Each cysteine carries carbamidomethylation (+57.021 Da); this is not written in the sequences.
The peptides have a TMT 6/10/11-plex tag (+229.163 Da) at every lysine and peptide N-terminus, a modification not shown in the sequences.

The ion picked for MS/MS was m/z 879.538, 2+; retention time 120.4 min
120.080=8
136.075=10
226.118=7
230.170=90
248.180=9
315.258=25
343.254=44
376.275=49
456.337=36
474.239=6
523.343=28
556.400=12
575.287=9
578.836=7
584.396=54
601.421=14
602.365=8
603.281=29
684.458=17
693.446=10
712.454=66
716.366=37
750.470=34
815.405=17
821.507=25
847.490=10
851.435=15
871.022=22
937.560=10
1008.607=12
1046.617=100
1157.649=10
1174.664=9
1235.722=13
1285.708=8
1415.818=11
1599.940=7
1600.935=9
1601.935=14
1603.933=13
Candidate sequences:
  LLQQPQAGGIFK (prob. 99%)
PTMs: only the fixed ones
Matched intensity: 76%
Backbone bonds with an ion: 9 of 11
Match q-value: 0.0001
Protein: Regucalcin (RGN, A0ABI7W8U4)
Species: Felis catus
Observed mass: 1757.061 Da
Order not shown by the fragments: P5-Q6, G9-I10
Ion assignments:
- 120.080: imm. F
- 226.118: int QP
- 230.170: tag ion
- 315.258: a1
- 343.254: b1
- 376.275: y1
- 456.337: b2
- 523.343: y2
- 556.400: a3
- 584.396: b3
- 684.458: a4
- 693.446: y4
- 712.454: b4
- 750.470: y5
- 821.507: y6
- 871.022: precursor-17^2
- 937.560: b6
- 1008.607: b7
- 1046.617: y8
- 1157.649: y9-17
- 1235.722: b10
- 1285.708: y10-17
- 1415.818: y11

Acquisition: Species sampled: Felis catus. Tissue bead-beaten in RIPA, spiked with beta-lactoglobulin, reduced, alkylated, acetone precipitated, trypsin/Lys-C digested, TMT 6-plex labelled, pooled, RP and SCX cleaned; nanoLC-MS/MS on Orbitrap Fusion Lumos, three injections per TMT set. Recorded for this sample: material: kidney cortex. enzyme=trypsin. Note that the instrument was Orbitrap Fusion Lumos.